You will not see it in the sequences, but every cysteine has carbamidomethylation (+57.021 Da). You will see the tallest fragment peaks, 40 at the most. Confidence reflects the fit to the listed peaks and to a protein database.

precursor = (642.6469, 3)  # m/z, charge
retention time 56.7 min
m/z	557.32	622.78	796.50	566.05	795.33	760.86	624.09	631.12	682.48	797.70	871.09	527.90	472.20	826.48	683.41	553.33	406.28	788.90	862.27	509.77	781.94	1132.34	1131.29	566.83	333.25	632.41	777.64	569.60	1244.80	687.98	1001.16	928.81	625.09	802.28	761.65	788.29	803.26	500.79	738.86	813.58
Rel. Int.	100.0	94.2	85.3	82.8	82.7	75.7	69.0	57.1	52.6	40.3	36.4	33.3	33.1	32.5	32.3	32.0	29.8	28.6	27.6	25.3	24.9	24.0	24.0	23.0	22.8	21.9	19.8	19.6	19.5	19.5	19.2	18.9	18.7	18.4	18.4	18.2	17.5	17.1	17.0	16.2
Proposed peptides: {"NAM[Oxidation]PMAGIDTLIEFMQK": "90%", "NAMPM[Oxidation]AGIDTLIEFMQK": "5%"}
Same sequence; the site is what is uncertain.
Chemical formula: C83H136N20O26S3
Error: +4.8 ppm
Intensity explained: 51%
Bonds covered: 10 of 16
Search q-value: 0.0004
From protein: Phosphoserine aminotransferase (serC, A0A1F2PKG2)
Taxon: Acetobacterium wieringae
Termini: one end was not made by the enzyme
Peak identities (first sequence):
  333.25 b3
  406.28 y3
  500.79 b10-H2O^2+
  509.77 b10^2+
  553.33 y4
  557.32 b11-H2O^2+
  566.05 b11^2+
  622.78 b12^2+
  632.41 b6
  682.48 y5
  760.86 b14^2+
  795.33 y6
  802.28 b8
  826.48 b15^2+
  871.09 y15^2+
  1244.80 b12

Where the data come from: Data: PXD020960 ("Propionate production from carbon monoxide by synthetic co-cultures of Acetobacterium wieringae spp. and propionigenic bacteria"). Species in the dataset: Acetobacterium wieringae and Anaerotignum neopropionicum DSM 3847. Sample conditions: strain: Acetobacterium wieringae strain JM + Anaerotignum neopropionicum DSM 3847; material: cell pellet; treatment: carbon monoxide with 20 mM acetate; medium: basal medium with 1 mM formate, 0.1 g/L yeast extract, 20 mM acetate, CO/N2/CO2 (50:30:20) headspace; time: day 15; extract: SDS lysate, in-gel trypsin digest; fraction: gel slice 2. Proteins were proteolysed with trypsin. The measurements used LTQ Orbitrap as the mass spectrometer and CID for fragmentation. Fragment tolerance: 0.5 m/z.